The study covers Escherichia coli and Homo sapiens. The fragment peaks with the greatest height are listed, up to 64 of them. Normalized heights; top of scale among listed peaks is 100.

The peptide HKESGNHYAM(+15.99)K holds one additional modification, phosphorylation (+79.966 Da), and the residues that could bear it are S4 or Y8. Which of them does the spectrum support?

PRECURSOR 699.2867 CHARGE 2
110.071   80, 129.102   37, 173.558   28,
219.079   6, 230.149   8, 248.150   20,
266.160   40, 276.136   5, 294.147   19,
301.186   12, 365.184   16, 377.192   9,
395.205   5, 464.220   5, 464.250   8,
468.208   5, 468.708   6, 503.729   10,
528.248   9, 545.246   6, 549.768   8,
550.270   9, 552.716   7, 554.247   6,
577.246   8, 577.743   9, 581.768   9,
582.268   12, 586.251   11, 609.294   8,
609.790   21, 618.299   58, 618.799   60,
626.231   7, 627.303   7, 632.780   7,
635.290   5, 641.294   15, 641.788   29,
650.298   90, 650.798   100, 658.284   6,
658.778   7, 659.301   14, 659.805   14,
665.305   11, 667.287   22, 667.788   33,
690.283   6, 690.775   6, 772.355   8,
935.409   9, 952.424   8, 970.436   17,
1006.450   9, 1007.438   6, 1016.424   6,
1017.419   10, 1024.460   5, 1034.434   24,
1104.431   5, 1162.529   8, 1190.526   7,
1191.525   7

Assigned site S4: HKES(+79.97)GNHYAM(+15.99)K. y4 at 528.248 and y5 at 665.305 can be explained by S4 but not by Y8.

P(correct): 99%
Peaks accounted for: 110.071 immonium H, 129.102 y1-18, 219.079 AM(+15.99) internal, 230.149 y2-64, 248.150 b2-18, 266.160 b2, 276.136 y2-18, 294.147 y2, 301.186 y3-64, 365.184 y3, 377.192 b3-18, 395.205 b3, 464.220 b4-98, 464.250 y4-64, 468.208 b8-98^2+, 468.708 b8-98^2+ 13C, 503.729 b9-98^2+, 528.248 y4, 552.716 b9^2+, 577.246 b10-98^2+, 577.743 b10-98^2+ 13C, 581.768 y10-98^2+, 582.268 y10-98^2+ 13C, 626.231 b10^2+, 635.290 b6-98, 650.298 precursor-98^2+, 650.798 precursor-98^2+ 13C, 665.305 y5, 667.287 precursor-64^2+, 667.788 precursor-64^2+ 13C, 690.283 precursor-18^2+, 690.775 precursor-17^2+, 935.409 b8-98, 1006.450 b9-98, 1007.438 b9-98 13C, 1034.434 y9-98, 1104.431 b9, 1162.529 y10-98